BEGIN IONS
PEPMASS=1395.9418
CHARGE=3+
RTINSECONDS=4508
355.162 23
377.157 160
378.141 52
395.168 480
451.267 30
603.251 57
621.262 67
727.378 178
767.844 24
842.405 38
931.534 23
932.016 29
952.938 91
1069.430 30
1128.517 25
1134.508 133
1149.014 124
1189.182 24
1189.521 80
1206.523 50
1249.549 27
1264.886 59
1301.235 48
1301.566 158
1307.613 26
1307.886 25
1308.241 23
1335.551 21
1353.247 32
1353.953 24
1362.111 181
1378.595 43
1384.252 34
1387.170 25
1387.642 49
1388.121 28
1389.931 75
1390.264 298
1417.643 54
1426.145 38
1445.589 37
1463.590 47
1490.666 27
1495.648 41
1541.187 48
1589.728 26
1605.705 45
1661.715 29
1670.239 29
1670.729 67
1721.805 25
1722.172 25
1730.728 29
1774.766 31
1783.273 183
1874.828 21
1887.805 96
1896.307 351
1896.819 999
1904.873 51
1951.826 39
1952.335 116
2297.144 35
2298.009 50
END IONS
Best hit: EHQPEPEEETEQPTLDYNDQIEREDYEDFEYIR
Estimated confidence: 0.99
Modifications: none
Precursor error: +3.6 ppm
Bond coverage: 19 of 32
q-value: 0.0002
Protein: Adipocyte enhancer-binding protein 1 (AEBP1, Q8IUX7)
Position in protein: 219-251
Identified fragments: 355.162 QPE internal; 377.157 b3-H2O; 378.141 b3-NH3; 395.168 b3; 451.267 y3; 603.251 b5-H2O; 621.262 b5; 727.378 y5; 767.844 y11^2; 842.405 y6; 952.938 y14^2; 1134.508 y8; 1149.014 y17^2; 1206.523 y18^2; 1249.549 y9; 1335.551 b11; 1362.111 y21^2; 1378.595 y10; 1389.931 p-H2O^3; 1390.264 p-NH3^3; 1417.643 y22-NH3^2; 1426.145 y22^2; 1445.589 b12-H2O; 1463.590 b12; 1490.666 y23^2; 1541.187 y24^2; 1605.705 y25^2; 1661.715 b14; 1670.239 y26^2; 1670.729 y26^2 13C; 1774.766 b15; 1783.273 y28^2; 1896.307 y30^2; 1896.819 y30^2 13C; 1904.873 y14; 1951.826 y31-NH3^2; 1952.335 y31-NH3^2 13C

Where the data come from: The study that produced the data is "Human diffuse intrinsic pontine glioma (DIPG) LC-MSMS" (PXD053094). The sample analysed here came from Homo sapiens. Recorded for this sample: material: anti-Flag immunoprecipitate from whole-cell lysate; extract: Flag affinity pull-down, SDS-PAGE gel bands. Proteolytic enzyme: trypsin. Fragmentation was carried out by HCD, with Q Exactive HF as the instrument.